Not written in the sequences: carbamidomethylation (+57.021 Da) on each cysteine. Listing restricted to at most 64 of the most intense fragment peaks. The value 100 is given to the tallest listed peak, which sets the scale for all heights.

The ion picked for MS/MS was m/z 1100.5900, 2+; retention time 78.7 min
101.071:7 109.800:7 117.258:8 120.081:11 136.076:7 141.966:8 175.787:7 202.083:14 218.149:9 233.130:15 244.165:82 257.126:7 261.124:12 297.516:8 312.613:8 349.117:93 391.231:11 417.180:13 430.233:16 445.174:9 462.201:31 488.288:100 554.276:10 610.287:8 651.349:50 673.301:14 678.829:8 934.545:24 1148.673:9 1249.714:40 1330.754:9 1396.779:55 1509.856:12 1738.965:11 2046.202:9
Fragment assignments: 244.165 y2; 391.231 y3; 488.288 y4; 651.349 y5; 934.545 y8; 1148.673 y10; 1249.714 y11; 1396.779 y12; 1509.856 y13; 1738.965 y15; 202.083 b2; 349.117 b3; 462.201 b4; 445.174 b4-NH3; 673.301 b6-H2O; 233.130 int M[+15.9949]I-CO; 261.124 int M[+15.9949]I; 101.071 imm Q; 120.081 imm F; 136.076 imm Y
Peptide matches:
1. SNM[+15.9949]IQTIFTTIGLLYPFPK: very high, 99%
Mods: oxidation on M3 | Molecular formula: C104H162N22O28S | Calculated mass: 2199.1650 Da | Error: +0.2 ppm | Matched intensity: 82% | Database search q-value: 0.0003 | Neutral mass: 2199.165 Da | Residues the ladder does not order: S1-N2, Q5-T6, T10-I11, G12-L14, P18-K19

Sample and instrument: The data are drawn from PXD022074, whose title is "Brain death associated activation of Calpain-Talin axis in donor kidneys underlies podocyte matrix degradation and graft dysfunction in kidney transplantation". The sample was sourced from Homo sapiens. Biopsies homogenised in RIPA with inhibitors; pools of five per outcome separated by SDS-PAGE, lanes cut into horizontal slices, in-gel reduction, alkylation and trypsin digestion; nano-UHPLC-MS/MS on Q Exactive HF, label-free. Sample details: run type: fraction series; material: kidney cortex biopsy, pooled; fraction: gel slice 03. Protease for the digest: trypsin. The data come from Q Exactive HF.